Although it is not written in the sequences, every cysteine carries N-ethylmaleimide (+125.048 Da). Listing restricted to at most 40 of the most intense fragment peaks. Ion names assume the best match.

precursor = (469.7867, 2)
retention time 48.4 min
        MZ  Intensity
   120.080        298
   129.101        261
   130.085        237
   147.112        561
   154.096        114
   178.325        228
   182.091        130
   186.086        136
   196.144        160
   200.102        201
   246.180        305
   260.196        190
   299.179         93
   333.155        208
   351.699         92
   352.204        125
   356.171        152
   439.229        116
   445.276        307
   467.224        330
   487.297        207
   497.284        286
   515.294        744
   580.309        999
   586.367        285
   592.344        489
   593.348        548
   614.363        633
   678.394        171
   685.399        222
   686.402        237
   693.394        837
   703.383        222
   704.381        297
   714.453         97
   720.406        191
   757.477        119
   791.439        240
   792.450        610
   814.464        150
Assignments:
* 147.112 = y1 +K
* 246.180 = y2 +V
* 200.102 = b2 +QA
* 467.224 = b5 +D[Dehydrated]GI
* 580.309 = b6 +I
* 693.394 = b7 +I
* 792.450 = b8 +V
* 129.101 = y1-H2O
* 130.085 = y1-NH3
* 182.091 = b2-H2O
* 439.229 = a5
Best match: QAD[Dehydrated]GIIIVK (tentative)
Observed mass: 937.559 Da

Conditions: The study's record names Yarrowia lipolytica and Rhodotorula toruloides. Sample details: strain: IFO0880; material: cells; method: label-free data-dependent acquisition, Orbitrap Fusion Lumos. Peptides were generated by digestion with trypsin. Fragmentation type: HCD.